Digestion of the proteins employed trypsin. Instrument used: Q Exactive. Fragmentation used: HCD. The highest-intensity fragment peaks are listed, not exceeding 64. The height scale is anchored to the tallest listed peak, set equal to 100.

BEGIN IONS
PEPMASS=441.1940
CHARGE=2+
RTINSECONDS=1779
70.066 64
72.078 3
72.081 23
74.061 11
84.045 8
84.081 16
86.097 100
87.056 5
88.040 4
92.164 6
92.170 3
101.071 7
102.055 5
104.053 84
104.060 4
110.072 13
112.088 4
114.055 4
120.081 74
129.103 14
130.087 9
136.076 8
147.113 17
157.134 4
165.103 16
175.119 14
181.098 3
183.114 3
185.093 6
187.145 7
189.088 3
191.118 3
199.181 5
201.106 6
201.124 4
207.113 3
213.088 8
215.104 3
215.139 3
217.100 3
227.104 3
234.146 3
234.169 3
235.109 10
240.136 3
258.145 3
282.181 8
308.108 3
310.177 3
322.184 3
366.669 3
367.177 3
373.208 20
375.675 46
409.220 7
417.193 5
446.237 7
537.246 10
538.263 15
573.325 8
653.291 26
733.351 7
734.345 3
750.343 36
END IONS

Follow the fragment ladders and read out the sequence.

Precursor at m/z 441.1940 and 2+, hence neutral mass 880.373 Da.

With water plus a proton (19.018) as the starting point, the y ladder from the C-terminus reads:
y1 175.119: +156.101 = R
y2 322.184: +147.065 = F
y3 409.220: +87.036 = S
y4 538.263: +129.043 = E
y5 653.291: +115.028 = D
y6 750.343: +97.052 = P
Step from the final y ion to the whole peptide (MH+): 131.04 = M

The matching peptide is MPDESFR; 880.375 Da is its calculated mass.

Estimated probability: 0.99
Labelled peaks:
imm M 104.053
imm F 120.081
imm P 70.066
y6++ 375.675
y6 750.343
y5 653.291
y4 538.263
y1 175.119
int SF 235.109
imm E-H2O 84.045
int PD 213.088
y3 409.220
int PD-CO 185.093
a2 201.106
imm E 102.055
imm D 88.040
imm R-NH3 112.088
int SF-CO 207.113
int SF-H2O 217.100
y6-H2O++ 366.669
y2 322.184